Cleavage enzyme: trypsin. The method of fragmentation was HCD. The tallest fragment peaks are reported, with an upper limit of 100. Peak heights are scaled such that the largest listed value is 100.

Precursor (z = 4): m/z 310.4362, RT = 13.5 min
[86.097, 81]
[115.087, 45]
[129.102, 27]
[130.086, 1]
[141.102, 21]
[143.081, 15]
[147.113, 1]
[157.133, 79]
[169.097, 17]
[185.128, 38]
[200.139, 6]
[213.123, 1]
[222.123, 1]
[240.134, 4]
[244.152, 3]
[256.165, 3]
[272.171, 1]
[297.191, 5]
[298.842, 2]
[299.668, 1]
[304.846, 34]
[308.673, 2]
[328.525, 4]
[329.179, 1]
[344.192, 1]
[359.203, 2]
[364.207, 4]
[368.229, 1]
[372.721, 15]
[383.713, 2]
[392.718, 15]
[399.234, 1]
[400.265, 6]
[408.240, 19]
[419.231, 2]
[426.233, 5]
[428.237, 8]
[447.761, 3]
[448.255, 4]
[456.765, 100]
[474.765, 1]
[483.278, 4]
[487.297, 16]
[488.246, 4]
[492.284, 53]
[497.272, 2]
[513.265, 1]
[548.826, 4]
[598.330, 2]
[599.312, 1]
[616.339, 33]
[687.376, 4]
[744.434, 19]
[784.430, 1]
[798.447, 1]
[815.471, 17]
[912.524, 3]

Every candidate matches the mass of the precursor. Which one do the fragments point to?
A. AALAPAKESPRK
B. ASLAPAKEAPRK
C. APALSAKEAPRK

A. Tally of matched b and y ions: 18 for A, 2 for B and 4 for C.

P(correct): 0.99
Peaks accounted for: 86.097 [imm. L/I], 115.087 [a2], 129.102 [y1-H2O], 130.086 [y1-NH3], 141.102 [int AP-CO], 143.081 [b2], 147.113 [y1], 157.133 [int AL-CO], 169.097 [int AP], 185.128 [int AL], 200.139 [int AK], 240.134 [int APA], 244.152 [y4++], 256.165 [b3], 297.191 [int PAK], 299.668 [y5-H2O++], 304.846 [y8+++], 308.673 [y5++], 328.525 [y9+++], 329.179 [int AKE], 364.207 [y6-NH3++], 368.229 [int APAK], 372.721 [y6++], 399.234 [y7-H2O++], 400.265 [y3], 408.240 [y7++], 426.233 [int PAKE], 447.761 [y8-H2O++], 448.255 [y8-NH3++], 456.765 [y8++], 483.278 [y9-H2O++], 487.297 [y4], 492.284 [y9++], 513.265 [int PAKES], 548.826 [y10++], 598.330 [y5-H2O], 599.312 [y5-NH3], 616.339 [y5], 744.434 [y6], 798.447 [y7-NH3], 815.471 [y7], 912.524 [y8]